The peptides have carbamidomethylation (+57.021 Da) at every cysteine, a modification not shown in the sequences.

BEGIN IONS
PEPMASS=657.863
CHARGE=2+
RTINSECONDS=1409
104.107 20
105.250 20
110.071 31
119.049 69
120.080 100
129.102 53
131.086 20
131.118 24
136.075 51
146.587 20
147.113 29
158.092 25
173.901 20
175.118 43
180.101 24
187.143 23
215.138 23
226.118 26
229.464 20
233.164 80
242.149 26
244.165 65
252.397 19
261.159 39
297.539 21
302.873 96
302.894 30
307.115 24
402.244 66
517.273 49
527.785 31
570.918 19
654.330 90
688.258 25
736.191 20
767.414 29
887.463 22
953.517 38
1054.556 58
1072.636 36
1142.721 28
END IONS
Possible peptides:
1. FLTSVLHN[Deamidated]GLGR - near certain, 99%
Share of listed intensity explained: 47% | Bonds covered: 7 of 11 | Protein's organism: Mus musculus | Measured neutral mass: 1313.711 Da
Fragment matches:
  175.12 y1 +R
  402.24 y4 +GLG
  517.27 y5 +N[Deamidated]
  654.33 y6 +H
  767.41 y7 +L
  953.52 y9 +SV
  1054.56 y10 +T
  527.79 y10^2
  261.16 b2 +FL
  158.09 y1-NH3
  233.16 a2
  187.14 internal-LT-CO
  215.14 internal-LT
  110.07 imm. H
  120.08 imm. F

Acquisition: Source organism: Mus musculus. The sample: treatment: anti-MCCA antibody pull-down. The peptides result from digestion with trypsin. These are HCD spectra acquired on Q Exactive.